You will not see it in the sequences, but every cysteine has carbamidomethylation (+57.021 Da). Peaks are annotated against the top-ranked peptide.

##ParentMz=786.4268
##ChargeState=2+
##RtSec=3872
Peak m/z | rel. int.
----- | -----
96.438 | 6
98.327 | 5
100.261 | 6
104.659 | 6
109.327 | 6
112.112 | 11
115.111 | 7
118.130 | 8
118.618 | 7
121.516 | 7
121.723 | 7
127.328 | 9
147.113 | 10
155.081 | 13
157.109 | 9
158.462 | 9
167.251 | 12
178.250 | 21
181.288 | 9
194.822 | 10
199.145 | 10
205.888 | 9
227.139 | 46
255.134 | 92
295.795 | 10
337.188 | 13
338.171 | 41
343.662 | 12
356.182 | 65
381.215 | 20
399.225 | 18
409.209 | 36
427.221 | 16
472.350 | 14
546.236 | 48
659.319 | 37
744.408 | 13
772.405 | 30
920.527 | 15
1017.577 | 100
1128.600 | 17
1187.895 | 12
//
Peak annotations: 112.112 [a1], 147.113 [y1], 227.139 [a2], 255.134 [b2], 338.171 [b3-H2O], 356.182 [b3], 399.225 [a4], 409.209 [b4-H2O], 427.221 [b4], 472.350 [y4], 546.236 [int. PFWD], 659.319 [int. PFWDL], 772.405 [int. PFWDLL], 920.527 [y7], 1017.577 [y8], 1128.600 [y9-NH3]
Putative peptide: [+26.0157]-IDTAQPFWDLLVK
Est. probability: 0.90
Modified residues: an acetaldehyde adduct on the N-terminus; Share of listed intensity explained: 70%; Neutral mass: 1570.839 Da

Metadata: Species sampled: Prevotella intermedia ATCC 25611 = DSM 20706. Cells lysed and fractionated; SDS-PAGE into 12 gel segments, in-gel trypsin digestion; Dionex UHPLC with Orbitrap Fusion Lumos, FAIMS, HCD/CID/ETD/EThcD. Sample details: strain: ATCC 25611. Cleavage enzyme: trypsin. MS/MS acquired on Orbitrap Fusion Lumos.